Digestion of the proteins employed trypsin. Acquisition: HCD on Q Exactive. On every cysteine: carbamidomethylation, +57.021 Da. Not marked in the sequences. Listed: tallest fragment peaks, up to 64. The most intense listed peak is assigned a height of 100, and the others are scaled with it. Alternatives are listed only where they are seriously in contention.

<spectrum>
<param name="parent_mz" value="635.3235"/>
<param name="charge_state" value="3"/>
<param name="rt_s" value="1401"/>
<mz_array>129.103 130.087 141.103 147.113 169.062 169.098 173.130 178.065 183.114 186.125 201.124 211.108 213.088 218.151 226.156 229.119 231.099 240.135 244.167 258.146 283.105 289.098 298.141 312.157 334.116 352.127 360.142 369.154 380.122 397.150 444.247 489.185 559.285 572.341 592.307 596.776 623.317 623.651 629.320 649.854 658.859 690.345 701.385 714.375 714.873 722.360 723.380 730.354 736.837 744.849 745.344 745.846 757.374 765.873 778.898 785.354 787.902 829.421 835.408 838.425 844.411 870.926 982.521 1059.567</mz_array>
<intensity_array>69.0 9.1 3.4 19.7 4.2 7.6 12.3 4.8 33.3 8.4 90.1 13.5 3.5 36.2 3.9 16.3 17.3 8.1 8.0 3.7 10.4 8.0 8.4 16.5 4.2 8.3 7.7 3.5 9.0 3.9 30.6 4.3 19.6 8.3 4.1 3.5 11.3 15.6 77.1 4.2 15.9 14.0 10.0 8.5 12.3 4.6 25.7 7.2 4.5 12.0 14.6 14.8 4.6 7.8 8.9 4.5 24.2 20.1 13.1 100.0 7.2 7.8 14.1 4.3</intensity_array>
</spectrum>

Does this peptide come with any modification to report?
No modification to report.

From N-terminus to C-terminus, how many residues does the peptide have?
Its length is 16 residues.

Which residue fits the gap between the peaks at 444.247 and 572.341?
That is a gap of 128.094, so it matches lysine (K) (residue mass 128.095).

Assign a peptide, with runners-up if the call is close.
* EVTEEEKTKEEKPEAK [secure]

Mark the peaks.
129.103  y1-18
130.087  y1-17
147.113  y1
201.124  a2
211.108  b2-18
213.088  int TE-18
218.151  y2
226.156  int KP
229.119  b2
231.099  int TE
240.135  int EK-18
258.146  int EK
298.141  int PEA
312.157  b3-18
360.142  int TEE
444.247  y4
489.185  int TEEE
559.285  y14(3+)
572.341  y5
592.307  y15(3+)
629.320  precursor-18(3+)
649.854  y11-18(2+)
658.859  y11(2+)
701.385  y6
714.375  y12-18(2+)
714.873  y12-17(2+)
723.380  y12(2+)
778.898  y13-18(2+)
787.902  y13(2+)
829.421  y14-18(2+)
838.425  y14(2+)
1059.567  y9